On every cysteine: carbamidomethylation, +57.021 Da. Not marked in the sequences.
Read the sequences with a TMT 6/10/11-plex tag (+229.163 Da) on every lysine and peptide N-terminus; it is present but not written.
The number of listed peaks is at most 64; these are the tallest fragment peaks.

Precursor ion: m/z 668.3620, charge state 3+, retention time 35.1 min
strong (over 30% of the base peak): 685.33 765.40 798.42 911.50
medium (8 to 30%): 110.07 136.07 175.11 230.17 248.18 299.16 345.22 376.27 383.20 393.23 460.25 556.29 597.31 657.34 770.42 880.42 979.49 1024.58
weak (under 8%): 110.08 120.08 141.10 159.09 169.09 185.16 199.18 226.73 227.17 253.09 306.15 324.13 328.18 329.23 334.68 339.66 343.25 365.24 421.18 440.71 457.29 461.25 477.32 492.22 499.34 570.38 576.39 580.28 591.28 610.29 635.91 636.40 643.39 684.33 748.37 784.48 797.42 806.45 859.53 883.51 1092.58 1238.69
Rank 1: YYEIILVDPAHN[+0.9840]AVR, probability 99%
Calculated monoisotopic mass: 2002.0727 Da | Cleavages seen: 12 of 14 | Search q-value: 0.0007 | Neutral mass: 2002.064 Da
Ion assignments:
y7: 765.40
b3: 685.33
b4: 798.42
b5: 911.50
whole tag: 230.17
y3: 345.22
y5^2+: 299.16
y7^2+: 383.20
y5: 597.31
y8: 880.42
y4: 460.25
b2: 556.29
a4: 770.42
b6: 1024.58
y9: 979.49
b1: 393.23
a3: 657.34
y10: 1092.58
y7-NH3: 748.37
y6^2+: 334.68
internal-PAHN[+0.9840]A: 492.22
internal-DPAH: 421.18
internal-PAHN[+0.9840]AV: 591.28
a5: 883.51
internal-HN[+0.9840]: 253.09
a1: 365.24
internal-PA: 169.09
y14-NH3^2+: 797.42
internal-II-CO: 199.18
internal-AHN[+0.9840]: 324.13
y5-NH3: 580.28
internal-II: 227.17
internal-PAH: 306.15
y4 isotope: 461.25
internal-LVD: 328.18

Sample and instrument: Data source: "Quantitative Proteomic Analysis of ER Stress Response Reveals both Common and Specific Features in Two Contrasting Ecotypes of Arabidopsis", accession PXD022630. Source species: Arabidopsis thaliana. The study compares the proteome response to endoplasmic reticulum stress, induced by tunicamycin, in seedlings of two Arabidopsis ecotypes (Col and Ler) differing in stress sensitivity, with a bzip28 bzip60 double mutant in the Col background as a further control. Untreated and treated seedlings were analysed in three biological replicates using TMT isobaric labelling, so each run holds a mix of conditions. Proteolysis was carried out with trypsin. Precursors were fragmented using HCD; instrument: Q Exactive.